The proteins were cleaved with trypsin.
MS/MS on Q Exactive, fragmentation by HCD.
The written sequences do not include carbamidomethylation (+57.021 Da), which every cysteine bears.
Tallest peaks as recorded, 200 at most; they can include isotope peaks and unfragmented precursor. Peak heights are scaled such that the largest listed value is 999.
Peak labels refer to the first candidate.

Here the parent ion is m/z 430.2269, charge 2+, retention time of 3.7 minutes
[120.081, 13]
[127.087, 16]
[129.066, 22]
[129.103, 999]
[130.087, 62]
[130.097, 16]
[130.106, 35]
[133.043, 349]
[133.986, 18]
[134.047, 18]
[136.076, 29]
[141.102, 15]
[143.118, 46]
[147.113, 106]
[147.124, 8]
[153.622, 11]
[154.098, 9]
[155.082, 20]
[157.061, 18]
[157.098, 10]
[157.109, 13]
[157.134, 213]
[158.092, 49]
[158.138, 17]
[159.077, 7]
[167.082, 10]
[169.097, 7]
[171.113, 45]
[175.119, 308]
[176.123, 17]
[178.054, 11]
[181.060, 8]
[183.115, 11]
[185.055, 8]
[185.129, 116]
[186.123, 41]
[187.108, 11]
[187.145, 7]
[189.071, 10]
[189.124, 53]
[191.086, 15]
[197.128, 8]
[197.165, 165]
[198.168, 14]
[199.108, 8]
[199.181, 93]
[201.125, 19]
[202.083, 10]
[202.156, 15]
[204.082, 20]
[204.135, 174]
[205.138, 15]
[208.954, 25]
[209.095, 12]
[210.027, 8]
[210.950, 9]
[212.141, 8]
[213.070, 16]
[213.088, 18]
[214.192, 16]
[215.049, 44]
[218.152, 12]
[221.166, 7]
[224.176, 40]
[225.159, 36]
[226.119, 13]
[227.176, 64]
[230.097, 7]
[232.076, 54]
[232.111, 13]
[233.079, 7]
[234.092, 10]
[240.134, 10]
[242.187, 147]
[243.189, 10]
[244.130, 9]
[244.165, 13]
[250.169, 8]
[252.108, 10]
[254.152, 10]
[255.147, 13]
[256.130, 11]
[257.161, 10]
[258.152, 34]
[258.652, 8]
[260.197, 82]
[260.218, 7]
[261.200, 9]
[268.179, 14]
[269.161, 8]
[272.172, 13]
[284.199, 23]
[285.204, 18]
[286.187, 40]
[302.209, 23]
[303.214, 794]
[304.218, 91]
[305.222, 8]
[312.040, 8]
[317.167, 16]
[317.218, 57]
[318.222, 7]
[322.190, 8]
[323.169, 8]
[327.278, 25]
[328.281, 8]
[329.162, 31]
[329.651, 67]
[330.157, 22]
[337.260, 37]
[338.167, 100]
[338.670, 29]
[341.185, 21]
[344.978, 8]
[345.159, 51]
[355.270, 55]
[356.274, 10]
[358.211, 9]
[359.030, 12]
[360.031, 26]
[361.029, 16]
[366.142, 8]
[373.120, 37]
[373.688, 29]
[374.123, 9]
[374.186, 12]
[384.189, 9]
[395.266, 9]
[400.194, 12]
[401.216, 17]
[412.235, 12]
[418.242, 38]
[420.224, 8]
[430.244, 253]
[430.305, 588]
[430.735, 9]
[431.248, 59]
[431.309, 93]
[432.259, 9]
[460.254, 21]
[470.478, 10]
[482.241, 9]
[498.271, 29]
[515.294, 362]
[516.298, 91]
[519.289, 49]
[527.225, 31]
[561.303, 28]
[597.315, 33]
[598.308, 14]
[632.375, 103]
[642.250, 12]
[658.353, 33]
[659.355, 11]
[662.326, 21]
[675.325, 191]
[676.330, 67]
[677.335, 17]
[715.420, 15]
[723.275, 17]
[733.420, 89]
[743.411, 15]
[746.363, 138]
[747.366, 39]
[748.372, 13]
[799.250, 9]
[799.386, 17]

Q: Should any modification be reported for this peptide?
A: Modifications to report: none.

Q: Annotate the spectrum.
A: y1 (175.12), y2 (303.21), y3 (418.24), y4 (515.29), y4++ (258.15), y5 (675.33), y5++ (338.17), y6 (746.36), y6++ (373.69), b2 (185.13), b3 (345.16), y1-H2O (157.11), y1-NH3 (158.09), y2-H2O (285.20), y2-NH3 (286.19), y3-NH3 (401.22), y4-NH3 (498.27), y5-H2O++ (329.16), y5-NH3++ (329.65), a2 (157.13), a3 (317.17), internal PDK (341.19), internal CPD (373.12), imm(C(cam)) (133.04), imm(C(cam)) isotope (134.05), a2 isotope (158.14), y1 isotope (176.12), y4++ isotope (258.65), y2 isotope (304.22), y2 2nd isotope (305.22), y5++ isotope (338.67), internal CPD isotope (374.12), y6++ isotope (374.19), y4 isotope (516.30), y5 isotope (676.33), y5 2nd isotope (677.34), y6 isotope (747.37), y6 2nd isotope (748.37)

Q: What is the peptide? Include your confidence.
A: LACPDKR (very strong)

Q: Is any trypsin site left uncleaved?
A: The chain stayed uncut after K6, which makes 1.

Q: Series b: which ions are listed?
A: b2 and b3.

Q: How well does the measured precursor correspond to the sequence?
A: Since the calculated m/z is 430.2264, the error works out to +1.2 ppm.

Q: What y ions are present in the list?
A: y1, y2, y3, y4, y5 and y6.